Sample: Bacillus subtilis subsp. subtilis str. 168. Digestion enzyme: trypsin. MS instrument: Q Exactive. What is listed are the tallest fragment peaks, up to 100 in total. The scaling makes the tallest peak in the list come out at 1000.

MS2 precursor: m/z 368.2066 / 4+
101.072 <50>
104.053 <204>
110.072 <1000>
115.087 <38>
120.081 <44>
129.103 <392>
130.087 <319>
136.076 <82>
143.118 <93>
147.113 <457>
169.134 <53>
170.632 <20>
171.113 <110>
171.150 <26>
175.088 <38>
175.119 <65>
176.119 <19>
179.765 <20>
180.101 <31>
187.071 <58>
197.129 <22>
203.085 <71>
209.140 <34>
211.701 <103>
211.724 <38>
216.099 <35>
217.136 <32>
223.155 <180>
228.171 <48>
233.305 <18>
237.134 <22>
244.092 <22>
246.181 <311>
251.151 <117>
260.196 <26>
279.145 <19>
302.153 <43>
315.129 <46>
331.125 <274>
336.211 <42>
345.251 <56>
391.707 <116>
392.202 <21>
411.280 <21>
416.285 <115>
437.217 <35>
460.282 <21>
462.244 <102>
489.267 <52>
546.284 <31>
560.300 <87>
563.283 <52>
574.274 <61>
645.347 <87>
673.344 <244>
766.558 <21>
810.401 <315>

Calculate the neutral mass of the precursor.
1468.797 Da. Working: subtract the proton mass 1.00728 from the m/z, then multiply by 4.

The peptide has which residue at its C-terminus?
K, lysine.

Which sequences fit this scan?
HIGEHVHLMAVVK, very strong

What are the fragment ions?
147.113: y1 +K; 246.181: y2 +V; 345.251: y3 +V; 416.285: y4 +A; 251.151: b2 +HI; 437.217: b4 +GE; 574.274: b5 +H; 673.344: b6 +V; 810.401: b7 +H; 462.244: b8^2+ +L; 563.283: b10^2+ +MA; 129.103: y1-H2O; 130.087: y1-NH3; 228.171: y2-H2O; 223.155: a2; 645.347: a6; 143.118: internal IG-CO; 171.113: internal IG; 175.088: internal MA-CO; 187.071: internal GE; 203.085: internal MA; 209.140: internal HV-CO; 237.134: internal HV; 302.153: internal MAV; 104.053: immonium M; 110.072: immonium H

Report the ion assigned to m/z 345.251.
The ion observed at m/z 345.251 is y3. It represents the last 3 residues (VVK), charge 1+.

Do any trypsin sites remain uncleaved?
None.